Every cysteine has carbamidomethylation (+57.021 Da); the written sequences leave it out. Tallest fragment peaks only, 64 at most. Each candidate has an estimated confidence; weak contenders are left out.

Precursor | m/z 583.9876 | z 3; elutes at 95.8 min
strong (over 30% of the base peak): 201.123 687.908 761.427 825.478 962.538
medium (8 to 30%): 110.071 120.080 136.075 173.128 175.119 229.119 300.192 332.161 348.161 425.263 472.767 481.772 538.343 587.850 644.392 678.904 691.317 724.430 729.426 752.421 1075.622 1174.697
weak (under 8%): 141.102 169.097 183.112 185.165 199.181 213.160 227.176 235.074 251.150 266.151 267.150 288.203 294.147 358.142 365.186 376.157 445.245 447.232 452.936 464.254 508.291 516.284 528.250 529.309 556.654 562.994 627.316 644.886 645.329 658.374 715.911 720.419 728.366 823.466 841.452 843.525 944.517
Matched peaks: 175.119: y_1; 288.203: y_2; 425.263: y_3; 724.430: y_5; 825.478: y_6; 962.538: y_7; 481.772: y_7 2+; 1075.622: y_8; 1174.697: y_9; 587.850: y_9 2+; 644.392: y_10 2+; 687.908: y_11 2+; 761.427: y_12 2+; 229.119: b_2; 376.157: b_3; 472.767: y_7-H2O 2+; 529.309: y_8-H2O 2+; 678.904: y_11-H2O 2+; 729.426: y_12-CH4SO 2+; 752.421: y_12-H2O 2+; 358.142: b_3-H2O; 201.123: a_2; 348.161: a_3; 185.165: internal LV-CO; 213.160: internal LV; 235.074: internal M[Oxidation]S; 251.150: internal IH; 300.192: internal SLV; 447.232: internal M[Oxidation]SLV; 110.071: H immonium
Assignment: DLM[Oxidation]SLVIHTWIHIR - almost certain
Protein match: Rhoptry neck protein RON5 (RON5, S8ERS3)
Protein positions: 921-934
Measured neutral mass: 1748.941 Da

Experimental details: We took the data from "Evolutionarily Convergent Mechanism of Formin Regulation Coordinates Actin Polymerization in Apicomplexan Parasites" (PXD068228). Sample source (organism): Toxoplasma gondii ME49. Sample details: strain: ME49; extract: in-gel tryptic digest. Cleaved with trypsin. Run on Orbitrap Eclipse.